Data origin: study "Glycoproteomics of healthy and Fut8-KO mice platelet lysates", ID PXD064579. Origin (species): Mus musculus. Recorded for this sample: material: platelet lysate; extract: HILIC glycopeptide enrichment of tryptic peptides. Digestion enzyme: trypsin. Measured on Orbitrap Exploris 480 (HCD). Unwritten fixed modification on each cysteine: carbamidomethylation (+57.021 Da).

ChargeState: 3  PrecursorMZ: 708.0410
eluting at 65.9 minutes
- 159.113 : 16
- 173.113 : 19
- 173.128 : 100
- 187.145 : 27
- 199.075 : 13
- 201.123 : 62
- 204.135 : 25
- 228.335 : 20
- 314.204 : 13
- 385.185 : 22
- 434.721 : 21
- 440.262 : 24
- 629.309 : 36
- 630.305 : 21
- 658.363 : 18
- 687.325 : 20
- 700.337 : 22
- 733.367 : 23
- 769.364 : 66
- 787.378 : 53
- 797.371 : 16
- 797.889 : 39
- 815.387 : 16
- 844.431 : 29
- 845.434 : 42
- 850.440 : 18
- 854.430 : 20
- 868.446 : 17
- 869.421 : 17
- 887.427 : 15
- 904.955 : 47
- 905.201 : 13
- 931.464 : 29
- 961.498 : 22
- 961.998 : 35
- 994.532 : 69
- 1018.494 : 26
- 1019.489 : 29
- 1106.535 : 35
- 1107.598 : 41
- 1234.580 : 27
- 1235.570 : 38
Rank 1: SLLTLEDNELGSGNFGTVKK
Posterior probability: 90%
Chemical formula: C92H152N24O33; Calculated monoisotopic mass: 2121.0954 Da; Error: +2.7 ppm; Explained intensity: 40%; Cleavages seen: 6 of 19; Protein's organism: Mus musculus; Observed mass: 2121.101 Da
Annotated peaks: a2 173.128, y10 994.532, b2 201.123, y17^2 904.955, y16-H2O^2 845.434, y15^2 797.889, y18^2 13C 961.998, y14^2 733.367, y18^2 961.498, y16^2 854.430, b8-H2O 868.446, b8-NH3 869.421, b3 314.204
Further peaks fit a co-eluting peptide: HTFSGVASVESSSGEAFHVGK, 3+, precursor 707.34. Ions: y2 204.135, y4 440.262, y6 658.363, b7 700.337, b8 787.378, y8 844.431, y9 931.464, y10 1018.494